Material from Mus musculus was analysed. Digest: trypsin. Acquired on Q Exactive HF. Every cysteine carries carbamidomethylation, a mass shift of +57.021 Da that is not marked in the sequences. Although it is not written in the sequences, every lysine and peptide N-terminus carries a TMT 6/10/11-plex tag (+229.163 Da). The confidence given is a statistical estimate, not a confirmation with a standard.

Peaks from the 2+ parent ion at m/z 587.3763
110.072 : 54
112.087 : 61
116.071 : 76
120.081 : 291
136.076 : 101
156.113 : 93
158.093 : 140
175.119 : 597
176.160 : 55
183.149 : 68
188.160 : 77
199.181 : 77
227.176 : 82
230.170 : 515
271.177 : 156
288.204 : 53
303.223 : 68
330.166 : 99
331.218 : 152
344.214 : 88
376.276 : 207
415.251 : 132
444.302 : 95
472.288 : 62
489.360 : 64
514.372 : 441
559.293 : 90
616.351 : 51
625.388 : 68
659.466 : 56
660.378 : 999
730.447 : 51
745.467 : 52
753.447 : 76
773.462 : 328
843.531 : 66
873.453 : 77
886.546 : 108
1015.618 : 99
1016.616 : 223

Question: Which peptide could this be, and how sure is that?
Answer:
1. TLTDLLLR [99%]

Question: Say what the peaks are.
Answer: 175.119 = y1; 288.204 = y2; 514.372 = y4; 730.447 = y6; 843.531 = y7; 331.218 = b1; 444.302 = b2; 660.378 = b4; 773.462 = b5; 886.546 = b6; 158.093 = y1-NH3; 271.177 = y2-NH3; 303.223 = a1; 745.467 = a5; 199.181 = internal LL-CO; 227.176 = internal LL; 330.166 = internal LTD; 112.087 = immonium R-NH3; 230.170 = cleaved tag

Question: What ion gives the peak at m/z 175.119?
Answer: m/z: 175.119 | Ion: y1 | Description: the last residue (R), charge 1+

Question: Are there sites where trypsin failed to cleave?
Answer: No missed sites.

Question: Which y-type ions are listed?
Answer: y1, y2, y4, y6 and y7.

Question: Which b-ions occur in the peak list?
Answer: b1, b2, b4, b5 and b6.